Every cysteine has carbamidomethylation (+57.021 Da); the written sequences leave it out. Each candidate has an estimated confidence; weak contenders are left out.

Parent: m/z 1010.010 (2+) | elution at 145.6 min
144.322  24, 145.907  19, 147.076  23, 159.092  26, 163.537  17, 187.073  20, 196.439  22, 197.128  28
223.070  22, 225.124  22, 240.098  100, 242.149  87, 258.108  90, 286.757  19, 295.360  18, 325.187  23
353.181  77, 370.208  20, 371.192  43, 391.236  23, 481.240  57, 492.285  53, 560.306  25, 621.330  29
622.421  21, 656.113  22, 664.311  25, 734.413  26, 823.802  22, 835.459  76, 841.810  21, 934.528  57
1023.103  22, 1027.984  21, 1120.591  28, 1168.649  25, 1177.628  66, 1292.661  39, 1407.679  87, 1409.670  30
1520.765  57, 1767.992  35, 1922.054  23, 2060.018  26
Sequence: EQLQLDDGWVTLETMLK
Conf.: 0.99
Runners-up: none in contention
Modifications: none
Chemical formula: C89H143N21O30S
Explained intensity: 63%
Organism: Sparus aurata
Order not shown by the fragments: E1-Q2, G8-W9, M15-K17
Assigned peaks:
240.098  b2-H2O
258.108  b2
1407.679  y12
242.149  int. QL
353.181  b3-H2O
835.459  y7
1177.628  y10
481.240  b4-H2O
1520.765  y13
934.528  y8
492.285  y4
371.192  b3
1292.661  y11
621.330  y5
159.092  immonium W
734.413  y6
391.236  y3
370.208  int. QLQ

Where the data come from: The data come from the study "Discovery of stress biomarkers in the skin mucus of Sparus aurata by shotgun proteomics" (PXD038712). The material is from Sparus aurata. Protease used: trypsin. These spectra were measured on Q Exactive.